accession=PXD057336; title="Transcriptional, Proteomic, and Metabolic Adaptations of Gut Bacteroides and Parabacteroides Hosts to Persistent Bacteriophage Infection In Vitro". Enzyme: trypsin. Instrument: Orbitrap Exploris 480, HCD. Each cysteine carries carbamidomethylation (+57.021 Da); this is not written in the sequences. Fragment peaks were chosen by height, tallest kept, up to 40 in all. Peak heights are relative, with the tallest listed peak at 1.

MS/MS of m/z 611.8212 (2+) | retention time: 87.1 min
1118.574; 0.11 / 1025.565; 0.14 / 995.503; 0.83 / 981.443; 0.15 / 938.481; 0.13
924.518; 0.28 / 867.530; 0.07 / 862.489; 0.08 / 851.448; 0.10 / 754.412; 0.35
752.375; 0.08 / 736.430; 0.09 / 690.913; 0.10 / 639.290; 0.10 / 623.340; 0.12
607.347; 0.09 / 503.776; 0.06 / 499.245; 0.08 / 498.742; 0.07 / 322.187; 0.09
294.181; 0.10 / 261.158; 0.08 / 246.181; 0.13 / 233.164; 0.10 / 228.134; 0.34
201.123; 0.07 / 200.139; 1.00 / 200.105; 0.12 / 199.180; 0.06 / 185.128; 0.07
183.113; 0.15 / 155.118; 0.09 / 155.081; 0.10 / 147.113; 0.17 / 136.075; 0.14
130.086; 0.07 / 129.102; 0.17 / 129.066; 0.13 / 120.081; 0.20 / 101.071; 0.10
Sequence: NLGSDISEIFK (very high, 99%)
Modifications: none
Mass error: +3.0 ppm
Backbone bonds with an ion: 6 of 10
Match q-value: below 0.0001
Neutral mass: 1221.628 Da
Assignments: 120.081 Imm-F, 129.102 y1-H2O, 130.086 y1-NH3, 147.113 y1, 183.113 IS-H2O internal, 200.139 a2, 201.123 IS internal, 228.134 b2, 233.164 IF-CO internal, 261.158 IF internal, 294.181 y2, 623.340 y5, 851.448 y7, 938.481 y8, 995.503 y9